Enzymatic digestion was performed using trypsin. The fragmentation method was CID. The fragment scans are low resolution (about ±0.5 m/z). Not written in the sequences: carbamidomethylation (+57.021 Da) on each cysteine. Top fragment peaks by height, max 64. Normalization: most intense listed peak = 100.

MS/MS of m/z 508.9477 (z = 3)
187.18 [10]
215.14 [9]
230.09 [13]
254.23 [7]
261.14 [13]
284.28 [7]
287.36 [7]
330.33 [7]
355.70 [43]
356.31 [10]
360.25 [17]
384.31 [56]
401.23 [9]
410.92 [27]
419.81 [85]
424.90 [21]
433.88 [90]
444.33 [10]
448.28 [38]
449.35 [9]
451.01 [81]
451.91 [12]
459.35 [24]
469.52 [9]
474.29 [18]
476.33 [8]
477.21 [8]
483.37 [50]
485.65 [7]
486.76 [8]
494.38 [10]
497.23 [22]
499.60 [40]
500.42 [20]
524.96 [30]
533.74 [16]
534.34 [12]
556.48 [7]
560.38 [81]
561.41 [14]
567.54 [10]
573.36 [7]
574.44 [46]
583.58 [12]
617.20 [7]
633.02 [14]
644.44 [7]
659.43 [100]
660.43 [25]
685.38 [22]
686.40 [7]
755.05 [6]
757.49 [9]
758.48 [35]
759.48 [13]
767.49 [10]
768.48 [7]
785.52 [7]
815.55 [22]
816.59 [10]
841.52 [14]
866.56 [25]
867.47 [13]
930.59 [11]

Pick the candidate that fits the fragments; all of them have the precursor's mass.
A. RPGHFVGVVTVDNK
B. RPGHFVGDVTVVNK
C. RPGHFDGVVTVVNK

Select C (RPGHFDGVVTVVNK).

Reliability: very strong, 99%
Labelled peaks: 261.14: y2, 360.25: y3, 459.35: y4, 560.38: y5, 659.43: y6, 330.33: y6++, 758.48: y7, 815.55: y8, 930.59: y9, 254.23: b2, 448.28: b4, 355.70: b6++, 767.49: b7, 384.31: b7++, 866.56: b8, 433.88: b8++, 483.37: b9++, 533.74: b10++, 583.58: b11++, 633.02: b12++, 474.29: b9-H2O++, 524.96: b10-H2O++, 574.44: b11-H2O++, 424.90: b8-H2O++ or y12+++, 449.35: b4 isotope, 561.41: y5 isotope, 660.43: y6 isotope, 759.48: y7 isotope, 816.59: y8 isotope, 867.47: b8 isotope